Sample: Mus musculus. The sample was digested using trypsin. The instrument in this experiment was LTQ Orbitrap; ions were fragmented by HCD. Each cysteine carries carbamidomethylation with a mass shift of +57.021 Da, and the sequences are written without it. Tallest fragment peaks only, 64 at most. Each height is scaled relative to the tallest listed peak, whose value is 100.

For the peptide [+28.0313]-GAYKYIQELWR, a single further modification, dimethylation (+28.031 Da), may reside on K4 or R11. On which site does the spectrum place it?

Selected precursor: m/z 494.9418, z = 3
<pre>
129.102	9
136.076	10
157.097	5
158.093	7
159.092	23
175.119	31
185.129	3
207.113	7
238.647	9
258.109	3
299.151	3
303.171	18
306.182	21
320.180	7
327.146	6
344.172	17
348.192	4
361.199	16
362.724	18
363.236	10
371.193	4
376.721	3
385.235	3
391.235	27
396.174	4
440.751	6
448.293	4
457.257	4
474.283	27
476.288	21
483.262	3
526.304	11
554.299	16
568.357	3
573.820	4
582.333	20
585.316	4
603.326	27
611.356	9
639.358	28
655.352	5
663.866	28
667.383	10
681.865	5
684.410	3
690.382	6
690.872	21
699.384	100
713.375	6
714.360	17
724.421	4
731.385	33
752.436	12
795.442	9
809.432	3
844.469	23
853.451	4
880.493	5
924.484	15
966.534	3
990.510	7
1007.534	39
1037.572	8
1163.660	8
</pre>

Putting the modification on K4 matches y1 at 175.119, y5 at 731.385 and y7 at 1007.534; putting it on R11 does not. The answer is K4, corresponding to [+28.0313]-GAYK[+28.0313]YIQELWR.

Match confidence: 0.90
Interpreted peaks: 699.384 [y10²⁺] | 1007.534 [y7] | 731.385 [y5] | 175.119 [y1] | 663.866 [y9²⁺] | 639.358 [b5] | 603.326 [y4] | 474.283 [y3] | 391.235 [internal AYK[+28.0313]] | 159.092 [imm(W)] | 844.469 [y6] | 476.288 [b4] | 690.872 [y10-NH3²⁺] | 582.333 [y8²⁺] | 714.360 [y5-NH3] | 344.172 [y2-NH3] | 554.299 [internal AYK[+28.0313]Y] | 361.199 [y2] | 752.436 [b6] | 136.076 [imm(Y)] | 238.647 [b4²⁺] | 611.356 [a5] | 129.102 [a2] | 1163.660 [y8] | 320.180 [b5²⁺] | 990.510 [y7-NH3] | 158.093 [y1-NH3] | 440.751 [b7²⁺] | 690.382 [y10-H2O²⁺] | 713.375 [y5-H2O] | 655.352 [y9-NH3²⁺] | 880.493 [b7] | 157.097 [b2] | 585.316 [y4-H2O] | 371.193 [internal IQE] | 448.293 [a4] | 573.820 [y8-NH3²⁺] | 457.257 [y3-NH3] | 258.109 [internal QE] | 376.721 [b6²⁺] | 483.262 [internal YK[+28.0313]Y]